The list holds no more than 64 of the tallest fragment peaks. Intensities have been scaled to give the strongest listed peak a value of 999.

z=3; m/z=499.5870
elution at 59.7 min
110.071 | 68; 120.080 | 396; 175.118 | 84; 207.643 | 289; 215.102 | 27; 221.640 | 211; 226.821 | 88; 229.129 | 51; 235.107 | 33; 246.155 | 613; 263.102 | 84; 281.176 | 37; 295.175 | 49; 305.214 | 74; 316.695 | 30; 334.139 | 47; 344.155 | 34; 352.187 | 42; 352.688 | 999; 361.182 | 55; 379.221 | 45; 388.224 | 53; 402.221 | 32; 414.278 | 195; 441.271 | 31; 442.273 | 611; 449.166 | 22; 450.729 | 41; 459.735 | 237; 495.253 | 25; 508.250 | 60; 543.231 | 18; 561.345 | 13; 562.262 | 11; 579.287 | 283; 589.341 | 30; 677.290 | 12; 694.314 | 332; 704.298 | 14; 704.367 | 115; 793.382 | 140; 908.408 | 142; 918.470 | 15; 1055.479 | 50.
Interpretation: (+304.21)-HFDVDAFDAR, secure, 99%
PTMs: a TMTpro tag on the N-terminus; Mass error: +0.8 ppm; Matched intensity: 89%; Backbone bonds with an ion: 9 of 9; Measured neutral mass: 1495.739 Da; Stretches of unproven order: none
Assigned peaks:
110.071 | 68 [Imm-H]; 120.080 | 396 [Imm-F]; 175.118 | 84 [y1]; 207.643 | 289 [unassigned]; 215.102 | 27 [internal DV]; 221.640 | 211 [b1^2+]; 226.821 | 88 [unassigned]; 229.129 | 51 [y2-17]; 235.107 | 33 [internal FD-28]; 246.155 | 613 [y2]; 263.102 | 84 [internal FD]; 281.176 | 37 [unassigned]; 295.175 | 49 [b2^2+]; 305.214 | 74 [tag ion]; 316.695 | 30 [unassigned]; 334.139 | 47 [internal DAF]; 344.155 | 34 [y3-17]; 352.187 | 42 [unassigned]; 352.688 | 999 [b3^2+]; 361.182 | 55 [y3]; 379.221 | 45 [unassigned]; 388.224 | 53 [unassigned]; 402.221 | 32 [b4^2+]; 414.278 | 195 [a1]; 441.271 | 31 [unassigned]; 442.273 | 611 [b1]; 449.166 | 22 [internal DAFD]; 450.729 | 41 [b5-18^2+]; 459.735 | 237 [b5^2+]; 495.253 | 25 [b6^2+]; 508.250 | 60 [y4]; 543.231 | 18 [unassigned]; 561.345 | 13 [a2]; 562.262 | 11 [y5-17]; 579.287 | 283 [y5]; 589.341 | 30 [b2]; 677.290 | 12 [y6-17]; 694.314 | 332 [y6]; 704.298 | 14 [unassigned]; 704.367 | 115 [b3]; 793.382 | 140 [y7]; 908.408 | 142 [y8]; 918.470 | 15 [b5]; 1055.479 | 50 [y9].

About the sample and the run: Proteins were cut into peptides with trypsin. Instrument used: Orbitrap Fusion Lumos.